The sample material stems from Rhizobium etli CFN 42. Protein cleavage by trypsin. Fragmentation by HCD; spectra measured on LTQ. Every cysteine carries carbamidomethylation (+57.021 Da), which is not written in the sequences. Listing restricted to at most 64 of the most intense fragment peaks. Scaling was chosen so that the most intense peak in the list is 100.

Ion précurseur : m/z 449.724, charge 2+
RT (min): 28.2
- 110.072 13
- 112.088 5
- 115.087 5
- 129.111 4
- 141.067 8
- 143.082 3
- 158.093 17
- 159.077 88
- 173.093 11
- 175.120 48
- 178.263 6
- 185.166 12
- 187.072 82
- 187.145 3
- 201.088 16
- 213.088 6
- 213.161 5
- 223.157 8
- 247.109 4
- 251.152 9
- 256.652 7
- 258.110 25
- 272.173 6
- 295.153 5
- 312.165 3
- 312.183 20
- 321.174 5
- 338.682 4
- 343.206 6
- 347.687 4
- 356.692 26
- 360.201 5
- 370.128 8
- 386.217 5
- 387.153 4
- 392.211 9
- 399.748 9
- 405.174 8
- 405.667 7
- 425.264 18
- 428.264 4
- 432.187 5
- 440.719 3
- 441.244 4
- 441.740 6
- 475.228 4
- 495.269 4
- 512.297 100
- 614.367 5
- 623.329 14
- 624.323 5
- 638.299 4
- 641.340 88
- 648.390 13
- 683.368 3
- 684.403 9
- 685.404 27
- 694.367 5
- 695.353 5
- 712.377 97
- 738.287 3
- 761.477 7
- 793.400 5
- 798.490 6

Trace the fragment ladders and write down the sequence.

Precursor (2+) at m/z 449.724: neutral mass 897.433 Da.

y ions in order from the C-terminus, measured from water plus a proton (19.018):
y1 175.120: +156.102 = R
y2 312.183: +137.063 = H
y3 425.264: +113.081 = L/I
y4 512.297: +87.033 = S
y5 641.340: +129.043 = E
y6 712.377: +71.037 = A
From: last y ion; to: whole peptide (MH+); difference: 186.06 = tentatively W, or A + D, or E + G, order unknown

b ladder as read from the N-terminus, with a proton (1.007) as the base:
b(n) 187.072: +186.065 = tentatively W, or A + D, or E + G, order unknown
b(n) 258.110: +71.038 = A
b(n) 387.153: +129.043 = E

Putting the steps together: <186.065>AESLHR. This is not a full sequence. L = Leu or Ile.

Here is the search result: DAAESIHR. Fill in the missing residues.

186.065 Da is DA, whose residues add up to 186.064.
Whole peptide: calculated 897.430 Da, measured 897.433.

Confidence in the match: 99%
Peak assignments: 175.120 -> y1; 312.183 -> y2; 425.264 -> y3; 512.297 -> y4; 256.652 -> y4(2+); 641.340 -> y5; 321.174 -> y5(2+); 712.377 -> y6; 356.692 -> y6(2+); 392.211 -> y7(2+); 187.072 -> b2; 258.110 -> b3; 387.153 -> b4; 158.093 -> y1-17; 295.153 -> y2-17; 495.269 -> y4-17; 623.329 -> y5-18; 312.165 -> y5-18(2+); 694.367 -> y6-18; 695.353 -> y6-17; 347.687 -> y6-18(2+); 159.077 -> a2; 440.719 -> precursor-18(2+); 115.087 -> internal AA-28; 143.082 -> internal AA; 173.093 -> internal AE-28; 201.088 -> internal AE; 223.157 -> internal IH-28; 251.152 -> internal IH; 110.072 -> immonium H; 112.088 -> immonium R-17